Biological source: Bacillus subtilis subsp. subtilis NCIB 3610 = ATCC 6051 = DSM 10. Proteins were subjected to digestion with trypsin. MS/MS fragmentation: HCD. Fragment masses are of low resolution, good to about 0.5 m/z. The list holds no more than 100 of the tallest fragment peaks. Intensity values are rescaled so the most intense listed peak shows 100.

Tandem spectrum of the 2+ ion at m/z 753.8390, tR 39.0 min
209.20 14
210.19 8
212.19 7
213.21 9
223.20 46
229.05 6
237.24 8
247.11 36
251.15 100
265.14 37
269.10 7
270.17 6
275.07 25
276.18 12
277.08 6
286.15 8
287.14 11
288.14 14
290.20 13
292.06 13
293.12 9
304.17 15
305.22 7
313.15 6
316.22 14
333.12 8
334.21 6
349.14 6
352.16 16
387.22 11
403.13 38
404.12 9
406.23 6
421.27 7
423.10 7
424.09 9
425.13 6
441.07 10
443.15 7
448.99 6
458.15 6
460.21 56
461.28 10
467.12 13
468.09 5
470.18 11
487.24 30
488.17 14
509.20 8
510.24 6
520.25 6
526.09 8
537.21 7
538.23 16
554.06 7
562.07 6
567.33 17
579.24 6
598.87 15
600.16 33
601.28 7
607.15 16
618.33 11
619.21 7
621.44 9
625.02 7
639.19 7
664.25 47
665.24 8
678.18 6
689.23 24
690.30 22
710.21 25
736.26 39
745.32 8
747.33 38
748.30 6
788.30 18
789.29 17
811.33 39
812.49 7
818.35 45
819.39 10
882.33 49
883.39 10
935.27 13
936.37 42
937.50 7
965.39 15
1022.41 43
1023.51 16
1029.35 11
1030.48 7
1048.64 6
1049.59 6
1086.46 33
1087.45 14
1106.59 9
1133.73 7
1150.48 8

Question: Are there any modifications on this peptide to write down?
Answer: Yes - oxidation on M9.

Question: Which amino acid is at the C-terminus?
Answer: Arginine (R)

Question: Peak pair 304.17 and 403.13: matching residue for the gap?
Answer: Gap 98.96: valine (V), residue mass 99.07.

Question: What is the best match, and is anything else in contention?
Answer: EYQGFAFGM[Oxidation]GVER, 0.99

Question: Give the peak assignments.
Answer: a2 265.14, b2-H2O 275.07, y2-H2O 286.15, b2 293.12, y2 304.17, y3 403.13, y7++ 406.23, b3 421.27, y4-NH3 443.15, y4 460.21, y4 isotope 461.28, y5 or b5-H2O 607.15, y6 664.25, y6 isotope 665.24, b6-H2O 678.18, y12++ 689.23, y7 811.33, y7 isotope 812.49, y8 882.33, y8 isotope 883.39, y9 or b9-H2O 1029.35, y10 1086.46, y10 isotope 1087.45

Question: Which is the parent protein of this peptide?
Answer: Phenylalanine--tRNA ligase alpha subunit (pheS, P17921), residues 304 to 316.

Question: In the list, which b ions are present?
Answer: b2 and b3.

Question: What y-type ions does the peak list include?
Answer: y2, y3, y4, y6, y7, y8, y10 and y12.